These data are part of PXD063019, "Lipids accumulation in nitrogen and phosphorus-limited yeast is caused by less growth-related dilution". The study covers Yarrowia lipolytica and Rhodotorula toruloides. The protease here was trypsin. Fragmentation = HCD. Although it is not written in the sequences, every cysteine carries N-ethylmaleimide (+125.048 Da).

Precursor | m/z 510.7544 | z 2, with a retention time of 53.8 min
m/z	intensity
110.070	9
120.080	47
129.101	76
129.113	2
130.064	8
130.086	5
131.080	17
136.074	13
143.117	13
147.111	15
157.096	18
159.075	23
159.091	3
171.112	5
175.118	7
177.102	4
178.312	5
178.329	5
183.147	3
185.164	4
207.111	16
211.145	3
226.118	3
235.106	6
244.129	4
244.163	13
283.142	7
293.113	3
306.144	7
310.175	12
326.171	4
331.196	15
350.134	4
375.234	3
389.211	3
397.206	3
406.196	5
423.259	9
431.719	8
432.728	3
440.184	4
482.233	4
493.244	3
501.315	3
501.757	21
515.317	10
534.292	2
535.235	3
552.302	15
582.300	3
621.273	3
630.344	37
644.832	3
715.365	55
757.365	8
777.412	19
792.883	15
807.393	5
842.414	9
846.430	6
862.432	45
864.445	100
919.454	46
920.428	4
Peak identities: 147.111 (y1 +K); 310.175 (y2 +Y); 423.259 (y3 +L); 552.302 (y4 +E); 715.365 (y5 +Y); 862.432 (y6 +F); 431.719 (y6^2); 919.454 (y7 +G); 159.075 (b2 +TG); 306.144 (b3 +F); 129.101 (y1-H2O); 130.086 (y1-NH3); 534.292 (y4-H2O); 131.080 (a2); 293.113 (int YE); 406.196 (int YEL); 120.080 (imm. F); 136.074 (imm. Y)
Putative peptide: TGFYELYK
Match confidence: very high, 99%
Modifications: none
Precursor mass error: -2.1 ppm
Bonds covered: 7 of 7
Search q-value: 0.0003
Looks chimeric with: GVSFDALSPK (2+), giving 157.096 (b2); 244.129 (b3); 244.163 (y2); 331.196 (y3); 515.317 (y5); 630.344 (y6); 777.412 (y7); 864.445 (y8)